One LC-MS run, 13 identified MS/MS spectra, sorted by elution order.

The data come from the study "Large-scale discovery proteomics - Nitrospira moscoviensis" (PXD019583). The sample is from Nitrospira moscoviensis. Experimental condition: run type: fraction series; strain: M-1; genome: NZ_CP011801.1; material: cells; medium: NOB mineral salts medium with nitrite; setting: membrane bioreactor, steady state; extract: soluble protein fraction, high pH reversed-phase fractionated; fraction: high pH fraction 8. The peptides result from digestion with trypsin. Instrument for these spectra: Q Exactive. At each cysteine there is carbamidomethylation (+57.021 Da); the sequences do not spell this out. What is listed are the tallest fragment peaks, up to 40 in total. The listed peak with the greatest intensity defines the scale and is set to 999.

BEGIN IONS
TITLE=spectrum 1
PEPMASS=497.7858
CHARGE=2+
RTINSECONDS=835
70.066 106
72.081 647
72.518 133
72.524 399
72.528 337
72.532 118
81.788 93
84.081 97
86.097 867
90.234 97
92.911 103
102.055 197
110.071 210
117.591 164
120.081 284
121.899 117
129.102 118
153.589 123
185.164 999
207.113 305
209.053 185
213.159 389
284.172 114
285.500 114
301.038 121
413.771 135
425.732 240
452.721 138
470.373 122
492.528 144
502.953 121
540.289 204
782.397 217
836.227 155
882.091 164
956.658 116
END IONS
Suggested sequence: LVELAANHK, fairly high
Chemical formula: C44H75N13O13; Intensity explained: 47%; Protein: Transketolase (Tktl, A0A0K2GG43); Protein's organism: Nitrospira moscoviensis; Precursor neutral mass: 993.557 Da; Order taken from the database: L1-V2, E3-L4, A5-N7, H8-K9
Assignments:
ion	m/z
imm(V)	72.081
imm(K-NH3)	84.081
imm(L/I)	86.097
imm(E)	102.055
imm(H)	110.071
y_1-H2O	129.102
a_2	185.164
b_2	213.159
y_2	284.172
y_5	540.289

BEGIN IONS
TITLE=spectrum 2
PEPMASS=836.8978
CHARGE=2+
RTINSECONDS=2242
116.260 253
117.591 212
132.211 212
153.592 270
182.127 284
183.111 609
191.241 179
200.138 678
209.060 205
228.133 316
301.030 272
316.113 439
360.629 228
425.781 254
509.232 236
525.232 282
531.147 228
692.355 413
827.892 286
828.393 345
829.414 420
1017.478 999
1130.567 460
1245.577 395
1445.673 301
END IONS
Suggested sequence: QVAEDIGMHESTISR, fairly high
Chemical formula: C68H113N21O26S; Intensity explained: 61%; Protein: RNA polymerase, sigma-54 (Sigma N) factor (rpoN, A0A0K2G9L8); Protein's organism: Nitrospira moscoviensis; Precursor neutral mass: 1671.781 Da; Order taken from the database: Q1-V2, A3-E4, G7-M8, E10-R15
Assignments:
ion	m/z
a_2	200.138
b_2	228.133
internal AED	316.113
b_5-H2O	525.232
y_6	692.355
precursor-H2O^2	827.892
precursor-NH3^2	828.393
y_7	829.414
y_9	1017.478
y_10	1130.567
y_11	1245.577
y_13	1445.673

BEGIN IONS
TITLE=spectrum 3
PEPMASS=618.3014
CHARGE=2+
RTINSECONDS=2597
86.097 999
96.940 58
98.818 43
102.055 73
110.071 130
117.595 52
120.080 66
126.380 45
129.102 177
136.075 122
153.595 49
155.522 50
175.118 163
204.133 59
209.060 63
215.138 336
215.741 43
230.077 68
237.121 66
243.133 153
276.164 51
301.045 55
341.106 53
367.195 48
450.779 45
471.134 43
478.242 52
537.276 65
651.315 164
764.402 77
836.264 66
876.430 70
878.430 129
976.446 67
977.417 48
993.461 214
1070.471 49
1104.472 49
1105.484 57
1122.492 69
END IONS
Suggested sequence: IEDNLNNFTR, high
Chemical formula: C52H82N16O19; Intensity explained: 60%; Protein: Bifunctional chorismate mutase/prephenate dehydratase (pheA, A0A0K2G777); Protein's organism: Nitrospira moscoviensis; Precursor neutral mass: 1234.588 Da; Order taken from the database: I1-E2, D3-N4, N7-F8
Assignments:
ion	m/z
imm(L/I)	86.097
imm(E)	102.055
imm(F)	120.080
y_1	175.118
a_2	215.138
internal DN	230.077
b_2	243.133
y_2	276.164
y_4	537.276
y_5	651.315
y_6	764.402
y_8-NH3	976.446
y_8	993.461
y_9-NH3	1105.484

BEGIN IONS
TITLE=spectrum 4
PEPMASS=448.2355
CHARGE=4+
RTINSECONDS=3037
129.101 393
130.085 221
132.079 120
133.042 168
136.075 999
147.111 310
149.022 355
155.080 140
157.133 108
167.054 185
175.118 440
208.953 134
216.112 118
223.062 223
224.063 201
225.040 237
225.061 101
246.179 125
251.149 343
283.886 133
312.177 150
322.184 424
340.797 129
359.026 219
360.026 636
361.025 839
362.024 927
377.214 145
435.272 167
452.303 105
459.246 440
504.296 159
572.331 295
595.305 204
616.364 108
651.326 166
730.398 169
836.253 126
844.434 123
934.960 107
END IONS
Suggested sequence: IHALCLEAEHDIAAVK, high
Chemical formula: C78H128N22O24S; Intensity explained: 24%; Protein: Uncharacterized protein (NITMOv2_4861, A0A0K2GK44); Protein's organism: Nitrospira moscoviensis; Precursor neutral mass: 1788.913 Da; Order taken from the database: I1-H2, L6-E9, D11-A14
Assignments:
ion	m/z
y_1-H2O	129.101
y_1-NH3	130.085
imm(C(cam))	133.042
y_1	147.111
y_2	246.179
b_2	251.149
b_3	322.184
y_7^2	377.214
b_4	435.272
b_5	595.305
y_6	616.364
Looks chimeric with: EGFYNGTIFHR [z=3] - y_1 175.118, y_2 312.177, y_3 459.246, y_4 572.331, y_6 730.398, y_7 844.434

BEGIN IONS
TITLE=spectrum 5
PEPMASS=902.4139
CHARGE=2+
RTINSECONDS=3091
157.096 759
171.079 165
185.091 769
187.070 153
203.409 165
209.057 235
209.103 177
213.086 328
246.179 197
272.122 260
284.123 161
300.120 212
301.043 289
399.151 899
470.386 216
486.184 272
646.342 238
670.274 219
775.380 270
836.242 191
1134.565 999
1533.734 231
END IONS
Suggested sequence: SPSPDADPYVEEGDVVK, fairly high
Chemical formula: C78H118N18O31; Intensity explained: 74%; Protein: Biotin carboxyl carrier protein of acetyl-CoA carboxylase (accB, A0A0K2GC14); Protein's organism: Nitrospira moscoviensis; Precursor neutral mass: 1802.813 Da; Order taken from the database: S1-P2, P4-D7, P8-V10, E12-V15, V16-K17
Assignments:
ion	m/z
a_2	157.096
b_2	185.091
internal DA	187.070
internal PD	213.086
y_2	246.179
b_3	272.122
internal PDA	284.123
internal SPD	300.120
internal PDAD	399.151
y_6	646.342
b_7	670.274
y_7	775.380
y_10	1134.565

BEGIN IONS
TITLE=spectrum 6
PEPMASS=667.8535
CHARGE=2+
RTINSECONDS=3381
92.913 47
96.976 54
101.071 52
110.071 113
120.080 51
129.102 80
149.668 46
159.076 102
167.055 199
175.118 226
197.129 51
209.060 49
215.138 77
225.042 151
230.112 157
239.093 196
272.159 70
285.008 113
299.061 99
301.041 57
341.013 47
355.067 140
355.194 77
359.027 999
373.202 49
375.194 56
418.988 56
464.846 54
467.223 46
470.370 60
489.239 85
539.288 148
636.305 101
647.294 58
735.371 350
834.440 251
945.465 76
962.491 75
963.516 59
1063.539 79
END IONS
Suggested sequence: TGLTQVVFNAER, high
Chemical formula: C58H95N17O19; Intensity explained: 35%; Protein: Aspartate--tRNA(Asp/Asn) ligase (aspS, A0A0K2GA72); Protein's organism: Nitrospira moscoviensis; Precursor neutral mass: 1333.692 Da; Order taken from the database: T1-G2, A10-E11
Assignments:
ion	m/z
imm(Q)	101.071
imm(F)	120.080
b_2	159.076
y_1	175.118
b_3	272.159
b_4-H2O	355.194
b_4	373.202
y_3	375.194
y_4	489.239
y_5	636.305
y_6	735.371
y_7	834.440
y_8-NH3	945.465
y_8	962.491
y_9	1063.539

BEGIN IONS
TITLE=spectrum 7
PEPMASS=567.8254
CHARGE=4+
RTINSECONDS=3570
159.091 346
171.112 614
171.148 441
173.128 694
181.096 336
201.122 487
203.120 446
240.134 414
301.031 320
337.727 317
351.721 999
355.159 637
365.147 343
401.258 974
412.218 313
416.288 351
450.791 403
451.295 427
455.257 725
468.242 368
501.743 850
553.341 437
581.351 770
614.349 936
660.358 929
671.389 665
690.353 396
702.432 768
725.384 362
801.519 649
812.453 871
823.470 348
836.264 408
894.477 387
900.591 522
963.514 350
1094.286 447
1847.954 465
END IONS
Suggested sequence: VVLRPHVVFGGPTPPTPEQLK, fairly high
Chemical formula: C106H170N28O27; Intensity explained: 51%; Protein: OsmC family protein (NITMOv2_0455, A0A0K2G7D7); Protein's organism: Nitrospira moscoviensis; Precursor neutral mass: 2267.272 Da; Order taken from the database: V1-H6, F9-G11, P12-T13, P15-T16, P17-K21
Assignments:
ion	m/z
a_2	171.148
b_6^2	351.721
internal PEQ	355.159
b_7^2	401.258
b_8^2	450.791
b_4-NH3	451.295
y_8^2	455.257
internal PEQL	468.242
b_11^2	581.351
y_5	614.349
b_13-H2O^2	671.389
b_6	702.432
y_14-H2O^2	725.384
b_7	801.519
y_7	812.453
b_8	900.591

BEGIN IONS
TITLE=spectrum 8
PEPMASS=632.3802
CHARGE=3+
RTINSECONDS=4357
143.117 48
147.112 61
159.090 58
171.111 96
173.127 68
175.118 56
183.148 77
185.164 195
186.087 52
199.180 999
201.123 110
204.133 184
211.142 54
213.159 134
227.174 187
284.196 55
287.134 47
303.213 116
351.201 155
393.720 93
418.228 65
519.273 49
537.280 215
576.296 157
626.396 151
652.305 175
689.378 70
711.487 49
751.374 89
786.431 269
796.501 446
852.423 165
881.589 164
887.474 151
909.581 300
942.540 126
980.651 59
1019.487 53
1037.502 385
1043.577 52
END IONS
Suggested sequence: RIVVTGLGLVTPLGTGVDK, high
Chemical formula: C85H151N23O25; Intensity explained: 33%; Protein: 3-oxoacyl-[acyl-carrier-protein] synthase 2 (fabF, A0A0K2G906); Protein's organism: Nitrospira moscoviensis; Precursor neutral mass: 1894.119 Da; Order taken from the database: R1-G6, L7-G8, G16-D18
Assignments:
ion	m/z
y_1	147.112
y_8^2	393.720
y_4	418.228
y_5	519.273
y_6	576.296
b_6	626.396
y_7	689.378
y_8	786.431
b_8	796.501
a_9	881.589
y_9	887.474
b_9	909.581
Looks chimeric with: LIGQTVDWFGK [z=2] - y_2 204.133, b_2 227.174, b_3 284.196, y_3 351.201, y_4 537.280, y_5 652.305, y_6 751.374, y_7 852.423, y_9 1037.502

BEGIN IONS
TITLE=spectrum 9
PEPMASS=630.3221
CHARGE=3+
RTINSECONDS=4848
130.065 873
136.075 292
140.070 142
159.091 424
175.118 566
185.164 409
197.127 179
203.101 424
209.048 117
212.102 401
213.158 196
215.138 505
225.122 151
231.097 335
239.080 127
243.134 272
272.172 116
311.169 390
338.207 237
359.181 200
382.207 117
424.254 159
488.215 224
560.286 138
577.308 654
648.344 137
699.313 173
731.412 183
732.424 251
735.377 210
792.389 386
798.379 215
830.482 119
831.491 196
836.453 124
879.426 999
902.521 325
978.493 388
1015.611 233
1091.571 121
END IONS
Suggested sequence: TEWAPNVLVSGSAPTFGR, high
Chemical formula: C85H129N23O26; Intensity explained: 62%; Protein: RND efflux system, outer membrane factor lipoprotein (ttgC, A0A0K2G6B8); Protein's organism: Nitrospira moscoviensis; Precursor neutral mass: 1887.944 Da; Order taken from the database: T1-E2, W3-A4, P5-N6, P14-G17
Assignments:
ion	m/z
imm(W)	159.091
y_1	175.118
internal VL-CO	185.164
a_2	203.101
internal PN	212.102
internal VL	213.158
b_2	231.097
internal PNV	311.169
y_7-H2O^2	359.181
internal APNV	382.207
internal PNVL	424.254
b_4	488.215
y_5-NH3	560.286
y_5	577.308
y_6	648.344
b_6	699.313
y_7	735.377
y_8	792.389
b_7	798.379
y_9	879.426
y_10	978.493
y_11	1091.571

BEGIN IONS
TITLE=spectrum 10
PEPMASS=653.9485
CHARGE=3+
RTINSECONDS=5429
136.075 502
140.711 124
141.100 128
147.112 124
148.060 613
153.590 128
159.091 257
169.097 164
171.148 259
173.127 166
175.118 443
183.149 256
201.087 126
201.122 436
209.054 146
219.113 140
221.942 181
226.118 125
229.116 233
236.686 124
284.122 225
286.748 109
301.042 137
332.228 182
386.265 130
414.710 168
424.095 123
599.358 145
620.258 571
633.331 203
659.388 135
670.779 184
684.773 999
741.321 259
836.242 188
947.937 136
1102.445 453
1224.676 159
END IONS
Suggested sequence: DLDEMHDFVHEIYPAE, fairly high
Chemical formula: C87H122N20O30S; Intensity explained: 49%; Protein: DUF3209 domain-containing protein (NITMOv2_1591, A0A0K2GAP3); Protein's organism: Nitrospira moscoviensis; Precursor neutral mass: 1958.824 Da; Order taken from the database: D1-L2, D3-V9, Y13-A15
Assignments:
ion	m/z
imm(Y)	136.075
internal PA-CO	141.100
y_1	148.060
internal PA	169.097
y_2-H2O	201.087
a_2	201.122
b_2	229.116
b_10^2	620.258
b_11^2	684.773
b_12^2	741.321
b_9	1102.445

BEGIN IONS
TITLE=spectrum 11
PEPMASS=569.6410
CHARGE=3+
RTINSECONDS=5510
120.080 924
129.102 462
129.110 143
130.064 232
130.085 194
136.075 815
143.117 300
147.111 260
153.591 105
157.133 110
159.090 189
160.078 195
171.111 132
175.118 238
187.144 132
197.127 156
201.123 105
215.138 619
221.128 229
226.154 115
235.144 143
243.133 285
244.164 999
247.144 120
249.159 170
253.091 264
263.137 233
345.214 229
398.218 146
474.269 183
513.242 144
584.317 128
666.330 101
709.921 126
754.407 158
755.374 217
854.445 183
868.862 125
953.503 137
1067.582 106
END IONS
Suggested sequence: LELFHDVVYVFTPK, high
Chemical formula: C84H123N17O21; Intensity explained: 70%; Protein: GTP pyrophosphokinase (relA, A0A0K2GGB9); Protein's organism: Nitrospira moscoviensis; Precursor neutral mass: 1705.901 Da; Order taken from the database: L1-E2, L3-H5, Y9-F11
Assignments:
ion	m/z
imm(F)	120.080
y_1-H2O	129.102
y_1-NH3	130.085
imm(Y)	136.075
y_1	147.111
a_2	215.138
y_2-H2O	226.154
internal VY-CO	235.144
b_2	243.133
y_2	244.164
internal VF	247.144
internal HD	253.091
internal VY	263.137
y_3	345.214
internal LFH	398.218
y_4-H2O	474.269
internal LFHD	513.242
y_6	754.407
b_6	755.374
b_7	854.445
b_8	953.503
y_9	1067.582

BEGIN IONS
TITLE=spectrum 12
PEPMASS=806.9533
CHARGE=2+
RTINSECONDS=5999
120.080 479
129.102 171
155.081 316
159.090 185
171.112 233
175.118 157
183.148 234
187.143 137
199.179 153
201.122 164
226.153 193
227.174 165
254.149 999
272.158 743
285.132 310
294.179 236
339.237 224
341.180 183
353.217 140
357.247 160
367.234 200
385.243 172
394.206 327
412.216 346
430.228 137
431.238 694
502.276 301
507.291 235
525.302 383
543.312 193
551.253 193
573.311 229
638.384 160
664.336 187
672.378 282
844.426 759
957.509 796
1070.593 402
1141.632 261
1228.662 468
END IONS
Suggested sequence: IGTLSAILGDVAAHFK, high
Chemical formula: C74H121N19O21; Intensity explained: 74%; Protein: YcfA family protein (NITMOv2_3350, A0A0K2GGJ1); Protein's organism: Nitrospira moscoviensis; Precursor neutral mass: 1611.892 Da; Order taken from the database: I1-G2, G9-D10, F15-K16
Assignments:
ion	m/z
imm(F)	120.080
y_1-H2O	129.102
b_2	171.112
internal IL-CO	199.179
internal LS	201.122
internal IL	227.174
b_3-H2O	254.149
b_3	272.158
internal HF	285.132
y_2	294.179
a_4	357.247
b_4-H2O	367.234
b_4	385.243
y_3	431.238
y_4	502.276
b_6-H2O	525.302
b_6	543.312
y_5	573.311
b_7-H2O	638.384
y_6	672.378
y_8	844.426
y_9	957.509
y_10	1070.593
y_11	1141.632
y_12	1228.662

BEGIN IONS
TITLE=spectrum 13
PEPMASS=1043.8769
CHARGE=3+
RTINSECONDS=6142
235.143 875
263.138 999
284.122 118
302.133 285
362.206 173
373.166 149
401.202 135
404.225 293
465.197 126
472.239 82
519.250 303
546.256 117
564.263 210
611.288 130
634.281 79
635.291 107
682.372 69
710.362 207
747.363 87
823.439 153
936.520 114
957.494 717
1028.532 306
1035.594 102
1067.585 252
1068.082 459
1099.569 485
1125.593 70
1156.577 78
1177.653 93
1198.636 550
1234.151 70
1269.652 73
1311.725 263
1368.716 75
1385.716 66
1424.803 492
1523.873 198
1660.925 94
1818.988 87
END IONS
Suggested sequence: VYVSDVAFDPAFGTHVLIVAAPILDDTQR, high
Chemical formula: C144H221N35O43; Intensity explained: 85%; Protein: histidine kinase (NITMOv2_3631, A0A0K2GGD8); Protein's organism: Nitrospira moscoviensis; Precursor neutral mass: 3128.609 Da; Order taken from the database: V1-Y2, S4-D5, A7-D9, P10-F12, G13-T14, P22-I23, T27-R29
Assignments:
ion	m/z
a_2	235.143
b_2	263.138
internal DPA	284.122
internal VSD	302.133
b_3	362.206
internal VSDV	401.202
y_3	404.225
internal YVSD	465.197
y_4	519.250
b_5-H2O	546.256
b_5	564.263
internal PAFGTH	611.288
y_5	634.281
y_6	747.363
y_8	957.494
y_9	1028.532
y_20^2	1067.585
y_20^2 13C	1068.082
y_10	1099.569
y_11	1198.636
y_23^2	1234.151
y_12	1311.725
y_13	1424.803
y_14	1523.873
y_15	1660.925
y_17	1818.988